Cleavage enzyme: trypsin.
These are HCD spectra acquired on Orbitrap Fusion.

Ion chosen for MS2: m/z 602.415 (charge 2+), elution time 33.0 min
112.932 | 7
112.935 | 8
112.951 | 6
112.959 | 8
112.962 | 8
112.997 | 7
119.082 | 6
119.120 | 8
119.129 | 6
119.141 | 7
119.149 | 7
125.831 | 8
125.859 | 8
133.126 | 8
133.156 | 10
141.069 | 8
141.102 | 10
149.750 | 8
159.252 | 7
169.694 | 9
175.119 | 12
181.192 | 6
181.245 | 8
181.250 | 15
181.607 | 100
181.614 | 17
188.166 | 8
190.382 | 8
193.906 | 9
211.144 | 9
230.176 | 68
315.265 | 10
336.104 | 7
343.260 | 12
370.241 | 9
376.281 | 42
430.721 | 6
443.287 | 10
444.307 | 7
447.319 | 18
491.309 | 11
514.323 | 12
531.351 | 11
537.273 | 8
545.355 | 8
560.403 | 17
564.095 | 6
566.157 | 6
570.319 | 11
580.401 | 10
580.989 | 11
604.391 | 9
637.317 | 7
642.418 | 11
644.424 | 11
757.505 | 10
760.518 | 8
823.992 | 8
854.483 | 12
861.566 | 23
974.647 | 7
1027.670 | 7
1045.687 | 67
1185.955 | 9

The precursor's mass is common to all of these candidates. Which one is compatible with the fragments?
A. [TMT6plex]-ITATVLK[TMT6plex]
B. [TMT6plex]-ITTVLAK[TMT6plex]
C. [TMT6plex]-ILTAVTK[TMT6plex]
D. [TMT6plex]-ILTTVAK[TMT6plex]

B, [TMT6plex]-ITTVLAK[TMT6plex].

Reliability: 99%
Peaks accounted for:
ion	m/z
a1+	315.27
b1+	343.26
y1+	376.28
b2+	444.31
y2+	447.32
b3+	545.36
y3+	560.40
b4+	644.42
b5+	757.51
y5+	760.52
y6+	861.57